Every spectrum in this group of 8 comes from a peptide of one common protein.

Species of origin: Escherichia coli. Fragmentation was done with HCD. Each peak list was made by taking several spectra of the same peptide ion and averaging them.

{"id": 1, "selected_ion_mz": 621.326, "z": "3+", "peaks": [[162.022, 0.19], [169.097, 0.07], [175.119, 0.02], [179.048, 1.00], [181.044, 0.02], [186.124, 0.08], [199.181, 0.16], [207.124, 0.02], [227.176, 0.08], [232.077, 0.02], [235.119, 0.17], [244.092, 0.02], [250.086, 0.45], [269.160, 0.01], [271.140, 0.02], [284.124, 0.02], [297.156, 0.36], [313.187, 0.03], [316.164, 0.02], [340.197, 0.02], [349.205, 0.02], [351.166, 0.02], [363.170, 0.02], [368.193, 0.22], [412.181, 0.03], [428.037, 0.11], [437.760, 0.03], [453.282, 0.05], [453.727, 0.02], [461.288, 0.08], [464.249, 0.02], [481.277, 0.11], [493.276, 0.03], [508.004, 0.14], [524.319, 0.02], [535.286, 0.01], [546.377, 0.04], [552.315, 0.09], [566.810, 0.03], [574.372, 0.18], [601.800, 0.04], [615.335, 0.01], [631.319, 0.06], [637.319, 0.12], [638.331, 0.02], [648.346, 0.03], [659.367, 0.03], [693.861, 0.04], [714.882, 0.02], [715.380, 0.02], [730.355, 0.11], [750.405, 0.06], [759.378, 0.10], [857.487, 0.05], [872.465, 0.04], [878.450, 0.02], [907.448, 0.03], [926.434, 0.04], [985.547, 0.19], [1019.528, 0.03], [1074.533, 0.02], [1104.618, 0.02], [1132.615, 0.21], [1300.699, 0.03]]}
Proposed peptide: LLPHIPADQFPAQALAC[Carbamidomethyl]
Estimated probability: 99%
Interpreted peaks: {"int PA": 169.097, "y1": 179.048, "a2": 199.181, "int PH-CO": 207.124, "b2": 227.176, "y2-H2O": 232.077, "int PH": 235.119, "int DQ": 244.092, "y2": 250.086, "int AQA": 271.140, "int PAD": 284.124, "int PAQ": 297.156, "int QAL": 313.187, "int FPA": 316.164, "y3": 363.170, "int PAQA": 368.193, "int PADQ": 412.181, "b4": 461.288, "int PAQAL": 481.277, "b9^2": 493.276, "a5": 546.377, "int PAQALA": 552.315, "b10^2": 566.810, "b5": 574.372, "b11^2": 615.335, "int PHIPAD": 631.319, "b13^2": 714.882, "b13^2 iso1": 715.380, "y7": 730.355, "b14^2": 750.405, "b8": 857.487, "b9": 985.547, "a10": 1104.618, "b10": 1132.615, "b12": 1300.699}

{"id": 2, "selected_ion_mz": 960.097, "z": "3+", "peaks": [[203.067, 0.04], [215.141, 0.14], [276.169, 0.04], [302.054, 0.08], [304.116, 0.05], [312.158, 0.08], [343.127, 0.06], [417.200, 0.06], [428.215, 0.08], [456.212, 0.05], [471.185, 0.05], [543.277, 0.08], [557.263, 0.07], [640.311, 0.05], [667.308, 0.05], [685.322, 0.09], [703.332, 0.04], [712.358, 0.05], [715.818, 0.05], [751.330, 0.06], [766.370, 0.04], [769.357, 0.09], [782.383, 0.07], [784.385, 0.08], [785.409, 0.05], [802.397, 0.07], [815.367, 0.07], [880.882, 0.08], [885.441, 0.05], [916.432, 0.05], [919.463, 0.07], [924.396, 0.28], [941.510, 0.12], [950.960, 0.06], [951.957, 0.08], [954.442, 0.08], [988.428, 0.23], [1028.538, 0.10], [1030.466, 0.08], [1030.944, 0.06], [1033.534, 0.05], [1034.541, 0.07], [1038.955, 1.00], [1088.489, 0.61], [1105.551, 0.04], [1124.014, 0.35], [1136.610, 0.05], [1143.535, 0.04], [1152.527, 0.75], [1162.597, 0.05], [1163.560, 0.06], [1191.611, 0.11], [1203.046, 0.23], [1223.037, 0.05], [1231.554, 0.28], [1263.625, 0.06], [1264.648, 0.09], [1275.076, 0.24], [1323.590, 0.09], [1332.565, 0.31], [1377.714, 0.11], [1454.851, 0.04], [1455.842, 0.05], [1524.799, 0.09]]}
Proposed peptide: LTDSGTGAVTQSMQAAMMRGDEAYSGSR
Estimated probability: 99%
Interpreted peaks: {"int DS": 203.067, "b2": 215.141, "int TDS": 304.116, "b3-H2O": 312.158, "b4": 417.200, "b5-H2O": 456.212, "b6-H2O": 557.263, "y6": 640.311, "b8-H2O": 685.322, "b8": 703.332, "y13^2": 715.818, "y14^2": 751.330, "y7": 769.357, "b9-H2O": 784.385, "b9": 802.397, "y15^2": 815.367, "y16^2": 880.882, "b10-H2O": 885.441, "y17^2": 924.396, "precursor-NH3^3": 954.442, "y18^2": 988.428, "y19^2": 1038.955, "y20^2": 1088.489, "y21^2": 1124.014, "y22-H2O^2": 1143.535, "y22^2": 1152.527, "y23^2": 1203.046, "y24-NH3^2": 1223.037, "y24^2": 1231.554, "y25^2": 1275.076, "y26-H2O^2": 1323.590, "y26^2": 1332.565}

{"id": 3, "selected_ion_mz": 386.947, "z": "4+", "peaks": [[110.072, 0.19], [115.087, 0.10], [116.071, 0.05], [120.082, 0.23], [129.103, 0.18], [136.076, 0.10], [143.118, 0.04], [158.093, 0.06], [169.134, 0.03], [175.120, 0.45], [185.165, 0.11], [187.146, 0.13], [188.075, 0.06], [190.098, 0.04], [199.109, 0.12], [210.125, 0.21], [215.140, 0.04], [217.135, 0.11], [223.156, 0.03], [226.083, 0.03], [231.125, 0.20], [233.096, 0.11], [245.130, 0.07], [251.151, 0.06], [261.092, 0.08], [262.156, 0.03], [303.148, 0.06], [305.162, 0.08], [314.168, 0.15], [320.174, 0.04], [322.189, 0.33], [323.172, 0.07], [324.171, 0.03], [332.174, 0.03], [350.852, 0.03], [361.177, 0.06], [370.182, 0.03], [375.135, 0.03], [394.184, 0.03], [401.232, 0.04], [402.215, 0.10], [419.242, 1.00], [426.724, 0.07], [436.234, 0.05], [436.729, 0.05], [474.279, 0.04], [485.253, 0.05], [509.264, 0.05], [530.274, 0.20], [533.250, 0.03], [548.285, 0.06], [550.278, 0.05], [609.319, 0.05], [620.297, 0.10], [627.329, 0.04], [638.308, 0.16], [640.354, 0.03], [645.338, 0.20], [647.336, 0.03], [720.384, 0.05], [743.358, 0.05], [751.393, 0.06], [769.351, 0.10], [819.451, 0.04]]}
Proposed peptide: MENFKHLPEPFR
Estimated probability: 99%
Interpreted peaks: {"H immonium": 110.072, "F immonium": 120.082, "y1-NH3": 158.093, "y1": 175.120, "y3^2": 210.125, "int PF-CO": 217.135, "int HL-CO": 223.156, "a2": 233.096, "int PF": 245.130, "int HL": 251.151, "b2": 261.092, "y2-NH3": 305.162, "y5-H2O^2": 314.168, "y2": 322.189, "y5^2": 323.172, "b3": 375.135, "b6^2": 394.184, "y3-H2O": 401.232, "y3-NH3": 402.215, "y3": 419.242, "y4-H2O": 530.274, "y4": 548.285, "y5-H2O": 627.329, "y5": 645.338, "b6-H2O": 769.351}

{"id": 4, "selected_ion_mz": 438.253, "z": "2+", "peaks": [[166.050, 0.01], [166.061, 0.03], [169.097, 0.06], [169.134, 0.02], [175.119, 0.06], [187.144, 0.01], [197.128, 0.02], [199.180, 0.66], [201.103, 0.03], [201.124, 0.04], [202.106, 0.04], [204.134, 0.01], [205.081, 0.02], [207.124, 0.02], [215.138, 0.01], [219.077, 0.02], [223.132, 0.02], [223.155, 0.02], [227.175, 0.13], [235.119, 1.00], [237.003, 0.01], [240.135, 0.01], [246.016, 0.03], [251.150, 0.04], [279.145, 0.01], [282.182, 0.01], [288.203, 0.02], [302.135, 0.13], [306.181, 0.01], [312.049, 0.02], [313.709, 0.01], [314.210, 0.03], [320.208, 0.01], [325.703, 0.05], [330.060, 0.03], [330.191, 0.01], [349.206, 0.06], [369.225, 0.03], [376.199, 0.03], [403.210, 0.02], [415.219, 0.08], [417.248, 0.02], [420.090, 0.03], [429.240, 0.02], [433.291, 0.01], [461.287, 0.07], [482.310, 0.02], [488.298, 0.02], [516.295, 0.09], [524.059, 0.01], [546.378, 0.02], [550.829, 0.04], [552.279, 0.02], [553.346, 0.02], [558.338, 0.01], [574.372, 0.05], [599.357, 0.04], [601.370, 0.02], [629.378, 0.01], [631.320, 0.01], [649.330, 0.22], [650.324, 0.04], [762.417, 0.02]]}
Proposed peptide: LLPHIPAD
Estimated probability: 99%
Interpreted peaks: {"a2": 199.180, "y2": 205.081, "b2": 227.175, "int IPA": 282.182, "y3": 302.135, "y4": 415.219, "a4": 433.291, "b4": 461.287, "int PHIPA": 516.295, "a5": 546.378, "y5": 552.279, "b5": 574.372, "y6-H2O": 631.320, "y6": 649.330, "y6 iso1": 650.324, "y7": 762.417}

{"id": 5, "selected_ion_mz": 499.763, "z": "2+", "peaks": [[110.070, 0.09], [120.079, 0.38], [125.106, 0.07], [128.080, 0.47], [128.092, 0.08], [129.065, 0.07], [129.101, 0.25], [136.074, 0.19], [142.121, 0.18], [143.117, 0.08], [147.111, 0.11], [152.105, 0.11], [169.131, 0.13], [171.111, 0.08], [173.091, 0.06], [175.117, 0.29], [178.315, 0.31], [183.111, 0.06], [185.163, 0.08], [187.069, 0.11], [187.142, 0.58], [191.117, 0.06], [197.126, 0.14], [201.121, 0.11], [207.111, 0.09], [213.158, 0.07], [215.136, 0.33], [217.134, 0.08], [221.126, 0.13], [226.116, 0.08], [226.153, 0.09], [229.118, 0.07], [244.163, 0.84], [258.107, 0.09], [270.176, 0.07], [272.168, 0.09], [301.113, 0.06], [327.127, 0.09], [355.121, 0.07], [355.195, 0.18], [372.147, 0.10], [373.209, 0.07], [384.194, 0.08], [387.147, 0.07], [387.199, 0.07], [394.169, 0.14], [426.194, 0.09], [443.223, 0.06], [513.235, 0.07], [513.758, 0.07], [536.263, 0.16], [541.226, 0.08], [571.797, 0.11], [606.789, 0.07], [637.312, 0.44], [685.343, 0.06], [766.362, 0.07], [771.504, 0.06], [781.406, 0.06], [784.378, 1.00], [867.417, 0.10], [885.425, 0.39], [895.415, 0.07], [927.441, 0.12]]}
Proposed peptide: LTFTYEPK
Estimated probability: 99%
Interpreted peaks: {"F immonium": 120.079, "y1-H2O": 129.101, "Y immonium": 136.074, "y1": 147.111, "a2": 187.142, "b2-H2O": 197.126, "b2": 215.136, "y2-H2O": 226.153, "y2": 244.163, "y3-H2O": 355.195, "int TFTY": 513.235, "y4": 536.263, "int FTYE": 541.226, "y5": 637.312, "y6-H2O": 766.362, "y6": 784.378, "y7-H2O": 867.417, "y7": 885.425}

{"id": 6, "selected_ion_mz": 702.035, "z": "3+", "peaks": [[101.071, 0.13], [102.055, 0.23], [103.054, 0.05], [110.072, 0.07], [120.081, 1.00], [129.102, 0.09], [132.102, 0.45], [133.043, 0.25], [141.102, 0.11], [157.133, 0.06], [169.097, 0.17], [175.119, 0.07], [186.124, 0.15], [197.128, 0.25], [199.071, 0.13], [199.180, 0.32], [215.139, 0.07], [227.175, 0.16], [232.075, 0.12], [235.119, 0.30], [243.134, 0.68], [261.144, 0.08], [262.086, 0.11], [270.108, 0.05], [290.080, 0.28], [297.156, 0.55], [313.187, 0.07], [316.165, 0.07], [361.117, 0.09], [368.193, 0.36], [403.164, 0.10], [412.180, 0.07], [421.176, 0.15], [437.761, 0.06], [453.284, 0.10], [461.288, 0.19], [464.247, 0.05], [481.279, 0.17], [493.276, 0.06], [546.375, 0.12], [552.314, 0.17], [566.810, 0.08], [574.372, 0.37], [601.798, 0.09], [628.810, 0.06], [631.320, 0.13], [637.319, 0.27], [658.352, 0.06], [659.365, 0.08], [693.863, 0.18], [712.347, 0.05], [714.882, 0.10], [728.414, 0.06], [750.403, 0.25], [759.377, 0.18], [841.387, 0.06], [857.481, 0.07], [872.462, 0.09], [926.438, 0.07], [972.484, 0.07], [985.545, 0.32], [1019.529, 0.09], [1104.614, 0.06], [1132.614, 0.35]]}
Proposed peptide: LLPHIPADQFPAQALAC[Carbamidomethyl]EL
Estimated probability: 99%
Interpreted peaks: {"Q immonium": 101.071, "E immonium": 102.055, "H immonium": 110.072, "F immonium": 120.081, "y1": 132.102, "C(cam) immonium": 133.043, "int PA-CO": 141.102, "int PA": 169.097, "a2": 199.180, "b2": 227.175, "int AC[Carbamidomethyl]": 232.075, "int PH": 235.119, "y2-H2O": 243.134, "y2": 261.144, "int C[Carbamidomethyl]E-CO": 262.086, "int C[Carbamidomethyl]E": 290.080, "int PAQ": 297.156, "int QAL": 313.187, "int FPA": 316.165, "int AC[Carbamidomethyl]E": 361.117, "int PAQA": 368.193, "y3-H2O": 403.164, "int PADQ": 412.180, "y3": 421.176, "b4": 461.288, "int PAQAL": 481.279, "b9^2": 493.276, "a5": 546.375, "int PAQALA": 552.314, "b10^2": 566.810, "b5": 574.372, "int PHIPAD": 631.320, "b13^2": 714.882, "b14^2": 750.403, "b8": 857.481, "y9": 972.484, "b9": 985.545, "a10": 1104.614, "b10": 1132.614}

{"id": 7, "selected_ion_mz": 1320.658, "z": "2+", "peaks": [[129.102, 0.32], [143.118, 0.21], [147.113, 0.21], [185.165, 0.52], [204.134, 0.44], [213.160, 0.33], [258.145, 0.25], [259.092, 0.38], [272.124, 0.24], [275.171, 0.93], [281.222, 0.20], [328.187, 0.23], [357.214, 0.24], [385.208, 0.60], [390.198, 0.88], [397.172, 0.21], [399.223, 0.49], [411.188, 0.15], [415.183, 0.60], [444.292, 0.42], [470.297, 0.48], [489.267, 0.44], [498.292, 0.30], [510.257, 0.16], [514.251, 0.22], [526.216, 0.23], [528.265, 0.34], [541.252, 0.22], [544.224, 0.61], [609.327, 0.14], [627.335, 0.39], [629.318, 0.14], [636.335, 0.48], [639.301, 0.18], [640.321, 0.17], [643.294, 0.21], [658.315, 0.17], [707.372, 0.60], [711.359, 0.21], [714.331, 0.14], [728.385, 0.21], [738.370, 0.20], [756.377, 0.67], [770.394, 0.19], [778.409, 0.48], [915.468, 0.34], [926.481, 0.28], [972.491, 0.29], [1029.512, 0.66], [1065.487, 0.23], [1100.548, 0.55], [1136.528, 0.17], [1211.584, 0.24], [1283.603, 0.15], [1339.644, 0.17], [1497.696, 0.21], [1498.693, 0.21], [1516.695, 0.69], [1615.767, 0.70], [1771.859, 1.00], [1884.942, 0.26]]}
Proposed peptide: LVDGLEEIGVVC[Carbamidomethyl]QQAGGHAAFVDAGK
Estimated probability: 99%
Interpreted peaks: {"y1-H2O": 129.102, "y1": 147.113, "a2": 185.165, "y2": 204.134, "b2": 213.160, "y3-NH3": 258.145, "int EE": 259.092, "int VDG": 272.124, "y3": 275.171, "b3": 328.187, "a4": 357.214, "b4": 385.208, "y4": 390.198, "int EIGV": 399.223, "int DGLE": 415.183, "a5": 470.297, "y5": 489.267, "b5": 498.292, "b6-H2O": 609.327, "b6": 627.335, "y6": 636.335, "y7": 707.372, "a7": 728.385, "b7-H2O": 738.370, "b7": 756.377, "y8": 778.409, "y9": 915.468, "b9": 926.481, "y10": 972.491, "y11": 1029.512, "y12": 1100.548, "y13-NH3": 1211.584, "y14-NH3": 1339.644, "y15-H2O": 1498.693, "y15": 1516.695, "y16": 1615.767, "y18": 1771.859, "y19": 1884.942}

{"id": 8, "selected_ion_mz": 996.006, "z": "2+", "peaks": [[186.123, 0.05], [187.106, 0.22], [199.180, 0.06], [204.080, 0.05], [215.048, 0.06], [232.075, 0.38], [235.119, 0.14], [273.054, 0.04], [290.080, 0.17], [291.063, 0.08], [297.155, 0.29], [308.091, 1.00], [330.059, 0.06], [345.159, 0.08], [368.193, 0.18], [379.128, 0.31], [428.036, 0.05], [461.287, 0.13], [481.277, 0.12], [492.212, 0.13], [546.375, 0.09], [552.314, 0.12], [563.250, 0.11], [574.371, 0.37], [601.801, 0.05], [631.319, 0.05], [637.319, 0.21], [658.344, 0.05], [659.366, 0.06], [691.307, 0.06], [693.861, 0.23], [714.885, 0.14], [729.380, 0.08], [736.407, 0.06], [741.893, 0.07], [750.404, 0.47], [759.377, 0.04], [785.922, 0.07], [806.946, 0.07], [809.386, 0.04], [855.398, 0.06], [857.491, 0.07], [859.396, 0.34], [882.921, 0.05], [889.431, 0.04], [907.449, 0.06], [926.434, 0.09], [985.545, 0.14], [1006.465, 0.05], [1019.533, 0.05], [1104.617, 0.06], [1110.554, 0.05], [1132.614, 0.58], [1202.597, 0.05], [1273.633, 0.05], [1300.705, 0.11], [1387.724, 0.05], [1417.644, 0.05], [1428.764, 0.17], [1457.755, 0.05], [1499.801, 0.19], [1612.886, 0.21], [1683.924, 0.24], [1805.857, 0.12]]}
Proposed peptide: LLPHIPADQFPAQALAC[Carbamidomethyl]E
Estimated probability: 99%
Interpreted peaks: {"a2": 199.180, "int AC[Carbamidomethyl]-CO": 204.080, "int AC[Carbamidomethyl]": 232.075, "int PH": 235.119, "y2-H2O": 290.080, "int PAQ": 297.155, "y2": 308.091, "int LAC[Carbamidomethyl]": 345.159, "int PAQA": 368.193, "y3": 379.128, "b4": 461.287, "int PAQAL": 481.277, "y4": 492.212, "a5": 546.375, "int PAQALA": 552.314, "y5": 563.250, "b5": 574.371, "int PHIPAD": 631.319, "y6": 691.307, "b13^2": 714.885, "b14-NH3^2": 741.893, "b14^2": 750.404, "b15^2": 806.946, "b8": 857.491, "y8": 859.396, "y16^2": 882.921, "b9": 985.545, "y9": 1006.465, "a10": 1104.617, "b10": 1132.614, "b12": 1300.705, "y13": 1417.644, "b13": 1428.764, "b14": 1499.801, "b15": 1612.886, "b16": 1683.924}

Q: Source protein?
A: Tryptophanase (tnaA, P0A853).

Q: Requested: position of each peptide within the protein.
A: MENFKHLPEPFR (1-12), LTDSGTGAVTQSMQAAMMRGDEAYSGSR (51-78), LVDGLEEIGVVCQQAGGHAAFVDAGK (341-366), LLPHIPAD (367-374), LLPHIPADQFPAQALAC (367-383), LLPHIPADQFPAQALACE (367-384), LLPHIPADQFPAQALACEL (367-385), LTFTYEPK (452-459).

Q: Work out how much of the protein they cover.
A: 20% coverage, from 93 of 471 residues.